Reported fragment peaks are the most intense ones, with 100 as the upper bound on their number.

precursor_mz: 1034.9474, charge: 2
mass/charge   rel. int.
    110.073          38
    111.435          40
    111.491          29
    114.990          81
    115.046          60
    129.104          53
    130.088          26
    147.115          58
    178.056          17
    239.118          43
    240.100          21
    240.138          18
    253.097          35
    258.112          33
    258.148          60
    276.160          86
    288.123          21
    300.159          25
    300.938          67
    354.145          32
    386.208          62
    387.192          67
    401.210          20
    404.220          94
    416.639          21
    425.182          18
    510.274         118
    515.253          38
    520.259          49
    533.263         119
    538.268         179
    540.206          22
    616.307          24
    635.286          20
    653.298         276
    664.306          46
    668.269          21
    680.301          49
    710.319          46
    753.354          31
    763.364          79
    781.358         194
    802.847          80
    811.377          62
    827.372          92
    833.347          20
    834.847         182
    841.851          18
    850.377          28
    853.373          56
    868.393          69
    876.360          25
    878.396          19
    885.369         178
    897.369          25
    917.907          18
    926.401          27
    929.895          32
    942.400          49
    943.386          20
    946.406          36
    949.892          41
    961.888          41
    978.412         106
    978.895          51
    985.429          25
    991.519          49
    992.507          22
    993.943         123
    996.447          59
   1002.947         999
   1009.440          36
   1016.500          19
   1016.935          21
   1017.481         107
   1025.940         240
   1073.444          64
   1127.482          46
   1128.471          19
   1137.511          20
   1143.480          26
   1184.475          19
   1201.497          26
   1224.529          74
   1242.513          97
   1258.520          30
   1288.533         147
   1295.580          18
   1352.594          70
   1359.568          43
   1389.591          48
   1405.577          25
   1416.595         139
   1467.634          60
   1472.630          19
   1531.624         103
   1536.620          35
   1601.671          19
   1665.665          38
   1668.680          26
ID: IGETHDGASQMDFM[+15.9949]EQEK [favoured]; else IGETHDGASQM[+15.9949]DFMEQEK [outside chance]
Localization is not certain.
Neutral mass: 2067.880 Da
Fragment annotation under the best match: {"110.073": "imm(H)", "129.104": "y1-H2O", "130.088": "y1-NH3", "147.115": "y1", "239.118": "int TH", "240.100": "int EQ-H2O", "253.097": "int HD", "258.112": "int EQ", "258.148": "y2-H2O", "276.160": "y2", "288.123": "int GET", "300.159": "b3", "354.145": "int THD", "386.208": "y3-H2O", "387.192": "y3-NH3", "401.210": "b4", "404.220": "y3", "425.182": "int GETH", "510.274": "a5", "515.253": "y4-H2O", "520.259": "b5-H2O", "533.263": "y4", "538.268": "b5", "635.286": "b6-H2O", "653.298": "b6", "680.301": "y5", "710.319": "b7", "781.358": "b8", "802.847": "y14-CH4SO^2", "827.372": "y6", "833.347": "b15^2", "834.847": "y14^2", "850.377": "b9-H2O", "853.373": "y15-CH4SO^2", "868.393": "b9", "876.360": "y15-H2O^2", "878.396": "y7-CH4SO", "885.369": "y15^2", "897.369": "b16^2", "942.400": "y7", "946.406": "y17-CH4SO^2", "949.892": "y16^2", "961.888": "b17^2", "978.412": "y17^2", "996.447": "b10", "1002.947": "parent-CH4SO^2", "1009.440": "y8-CH4SO", "1025.940": "parent-H2O^2", "1073.444": "y8", "1127.482": "b11", "1184.475": "y9-NH3", "1201.497": "y9", "1224.529": "y10-CH4SO", "1242.513": "b12", "1288.533": "y10", "1295.580": "y11-CH4SO", "1352.594": "y12-CH4SO", "1359.568": "y11", "1389.591": "b13", "1416.595": "y12", "1472.630": "b14-CH4SO", "1531.624": "y13", "1536.620": "b14", "1601.671": "b15-CH4SO", "1665.665": "b15", "1668.680": "y14"}

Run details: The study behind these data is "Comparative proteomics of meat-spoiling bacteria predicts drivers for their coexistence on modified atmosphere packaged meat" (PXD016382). Recorded for this sample: material: bacterial cells; medium: meat simulation medium; time: exponential growth phase. Peptides were produced with trypsin as the protease. How were the spectra acquired? On Q Exactive HF-X, using HCD.